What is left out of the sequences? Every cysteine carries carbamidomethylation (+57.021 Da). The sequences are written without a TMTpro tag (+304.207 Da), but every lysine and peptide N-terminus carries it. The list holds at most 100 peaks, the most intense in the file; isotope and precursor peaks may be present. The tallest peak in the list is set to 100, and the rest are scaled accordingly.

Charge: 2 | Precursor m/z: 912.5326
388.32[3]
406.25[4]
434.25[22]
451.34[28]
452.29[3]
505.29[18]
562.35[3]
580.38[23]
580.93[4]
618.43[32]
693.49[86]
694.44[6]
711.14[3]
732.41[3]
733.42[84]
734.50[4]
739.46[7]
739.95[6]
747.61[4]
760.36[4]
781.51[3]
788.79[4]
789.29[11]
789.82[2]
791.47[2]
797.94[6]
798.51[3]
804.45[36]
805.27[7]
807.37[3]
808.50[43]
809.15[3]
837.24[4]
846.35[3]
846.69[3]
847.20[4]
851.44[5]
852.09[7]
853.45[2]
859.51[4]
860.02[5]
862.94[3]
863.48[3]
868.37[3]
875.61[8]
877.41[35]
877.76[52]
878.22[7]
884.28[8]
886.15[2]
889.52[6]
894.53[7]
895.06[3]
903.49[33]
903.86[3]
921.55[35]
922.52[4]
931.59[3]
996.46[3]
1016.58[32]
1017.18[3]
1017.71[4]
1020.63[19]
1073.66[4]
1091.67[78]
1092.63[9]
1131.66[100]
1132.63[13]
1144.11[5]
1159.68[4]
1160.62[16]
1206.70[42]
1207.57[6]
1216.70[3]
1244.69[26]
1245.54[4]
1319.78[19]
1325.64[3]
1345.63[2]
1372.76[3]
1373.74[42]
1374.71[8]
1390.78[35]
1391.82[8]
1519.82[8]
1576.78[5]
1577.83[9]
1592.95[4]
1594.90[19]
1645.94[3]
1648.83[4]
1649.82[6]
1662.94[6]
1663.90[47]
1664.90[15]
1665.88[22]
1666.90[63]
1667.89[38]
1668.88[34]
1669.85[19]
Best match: EAIDAVLDLEK, 99%
Modifications: only the fixed ones
Calculated monoisotopic mass: 1823.0537 Da
Mass error: -1.7 ppm
Share of listed intensity explained: 59%
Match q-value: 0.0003
Ion assignments: 406.25 = a1; 434.25 = b1; 451.34 = y1; 452.29 = y1 isotope; 505.29 = b2; 562.35 = y2-H2O; 580.38 = y2; 618.43 = b3; 693.49 = y3; 694.44 = y3 isotope; 733.42 = b4; 734.50 = b4 isotope; 791.47 = y4-NH3; 804.45 = b5; 805.27 = b5 isotope; 808.50 = y4; 921.55 = y5; 922.52 = y5 isotope; 1016.58 = b7; 1020.63 = y6; 1073.66 = y7-H2O; 1091.67 = y7; 1092.63 = y7 isotope; 1131.66 = b8; 1132.63 = b8 isotope; 1206.70 = y8; 1207.57 = y8 isotope; 1216.70 = a9; 1244.69 = b9; 1245.54 = b9 isotope; 1319.78 = y9; 1372.76 = y10-H2O; 1373.74 = b10; 1374.71 = b10 isotope; 1390.78 = y10; 1391.82 = y10 isotope

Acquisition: The sample originates from Streptomyces formicae. The study examines how the formicamycin biosynthetic gene cluster in Streptomyces formicae is regulated by its pathway-specific regulators, including the redox-sensitive MarR-family repressor ForJ. Whole-cell proteomics compared wild type with a forJ deletion mutant grown on solid medium, using TMT16plex multiplexing with high-pH reversed-phase fractionation. Recorded for this sample: material: whole-cell biomass; medium: SFM agar; time: 5 days growth. enzyme=trypsin. Mass spectrometer Orbitrap Eclipse, fragmentation CID. Expect fragment mass errors of up to 0.5 m/z.